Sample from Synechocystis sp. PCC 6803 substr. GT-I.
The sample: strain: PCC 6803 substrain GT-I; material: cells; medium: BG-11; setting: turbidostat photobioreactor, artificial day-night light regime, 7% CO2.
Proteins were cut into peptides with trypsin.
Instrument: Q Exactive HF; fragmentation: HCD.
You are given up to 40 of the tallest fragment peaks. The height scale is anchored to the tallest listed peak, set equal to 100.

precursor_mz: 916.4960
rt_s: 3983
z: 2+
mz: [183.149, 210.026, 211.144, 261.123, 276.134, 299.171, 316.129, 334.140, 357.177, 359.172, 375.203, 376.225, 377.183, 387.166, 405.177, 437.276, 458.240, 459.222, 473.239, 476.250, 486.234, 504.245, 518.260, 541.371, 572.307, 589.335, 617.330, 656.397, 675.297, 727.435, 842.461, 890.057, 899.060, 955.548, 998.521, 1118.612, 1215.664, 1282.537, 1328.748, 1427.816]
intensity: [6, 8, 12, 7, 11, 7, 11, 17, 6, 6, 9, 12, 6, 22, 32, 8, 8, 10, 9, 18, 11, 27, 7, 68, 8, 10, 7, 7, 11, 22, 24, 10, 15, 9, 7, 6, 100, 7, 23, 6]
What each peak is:
m/z 541.371: y5
m/z 656.397: y6
m/z 727.435: y7
m/z 842.461: y8
m/z 955.548: y9
m/z 1118.612: y10
m/z 1215.664: y11
m/z 1328.748: y12
m/z 1427.816: y13
m/z 334.140: b3
m/z 405.177: b4
m/z 504.245: b5
m/z 617.330: b6
m/z 316.129: b3-H2O
m/z 387.166: b4-H2O
m/z 486.234: b5-H2O
m/z 377.183: a4
m/z 476.250: a5
m/z 589.335: a6
m/z 183.149: internal LP-CO
m/z 211.144: internal LP
m/z 261.123: internal PY
m/z 276.134: internal GFA
m/z 375.203: internal GFAV
m/z 675.297: internal PYIN[Deamidated]AD
Shortlist:
  EGFAVLPYIN[Deamidated]ADPLLAK	99%
PTMs: deamidation on N10
Formula: C87H134N18O25
Theoretical neutral mass: 1830.9768 Da
Share of listed intensity explained: 79%
Bond coverage: 10 of 16
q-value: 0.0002
Protein match: Bifunctional protein ThiO/ThiG (thiO/thiG, Q55710)
Protein's organism: Synechocystis sp.
Stretches of unproven order: E1-F3, P13-K17